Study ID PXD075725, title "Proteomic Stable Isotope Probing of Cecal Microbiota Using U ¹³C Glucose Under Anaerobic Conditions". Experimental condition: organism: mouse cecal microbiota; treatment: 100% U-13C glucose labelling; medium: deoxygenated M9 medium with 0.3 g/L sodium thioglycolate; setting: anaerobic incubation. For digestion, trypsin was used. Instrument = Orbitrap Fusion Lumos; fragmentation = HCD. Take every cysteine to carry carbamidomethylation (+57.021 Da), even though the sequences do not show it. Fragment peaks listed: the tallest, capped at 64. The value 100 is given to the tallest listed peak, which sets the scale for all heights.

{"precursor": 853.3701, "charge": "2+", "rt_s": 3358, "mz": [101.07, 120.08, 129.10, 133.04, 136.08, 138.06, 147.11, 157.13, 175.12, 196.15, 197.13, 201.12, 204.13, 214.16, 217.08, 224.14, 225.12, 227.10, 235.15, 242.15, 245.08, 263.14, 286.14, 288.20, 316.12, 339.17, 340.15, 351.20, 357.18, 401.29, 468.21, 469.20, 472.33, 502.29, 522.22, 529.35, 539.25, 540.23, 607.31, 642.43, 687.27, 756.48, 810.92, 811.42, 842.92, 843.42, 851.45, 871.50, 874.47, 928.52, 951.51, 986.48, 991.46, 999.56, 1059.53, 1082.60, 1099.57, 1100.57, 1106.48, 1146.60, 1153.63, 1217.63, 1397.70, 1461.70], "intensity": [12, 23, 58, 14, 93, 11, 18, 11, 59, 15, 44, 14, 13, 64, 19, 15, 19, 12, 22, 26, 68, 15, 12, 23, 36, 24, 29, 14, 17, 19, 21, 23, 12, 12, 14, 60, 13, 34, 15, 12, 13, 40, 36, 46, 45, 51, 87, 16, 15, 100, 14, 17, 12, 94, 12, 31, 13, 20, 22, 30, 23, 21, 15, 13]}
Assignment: DEAGNIDYSQDFFGK
Estimated probability: 99%
Not ruled out: none close
Modifications: none; Chemical formula: C75H104N18O28; Theoretical neutral mass: 1704.7267 Da; Intensity explained: 21%; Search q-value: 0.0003; Precursor neutral mass: 1704.726 Da; Order not shown by the fragments: D1-E2, G4-I6, Y8-F12
Ion assignments: 101.07: Q immonium; 120.08: F immonium; 129.10: y1-H2O; 136.08: Y immonium; 147.11: y1; 204.13: y2; 217.08: a2; 245.08: b2; 316.12: b3; 351.20: y3; 991.46: y8; 1106.48: y9
Further peaks fit a co-eluting peptide: QLDEAM(+15.99)AGDNIGALLR [z=2] - 175.12: y1; 242.15: b2; 288.20: y2; 357.18: b3; 401.29: y3; 472.33: y4; 529.35: y5; 642.43: y6; 756.48: y7; 871.50: y8; 928.52: y9; 999.56: y10; 1146.60: y11; 1217.63: y12; 1461.70: y14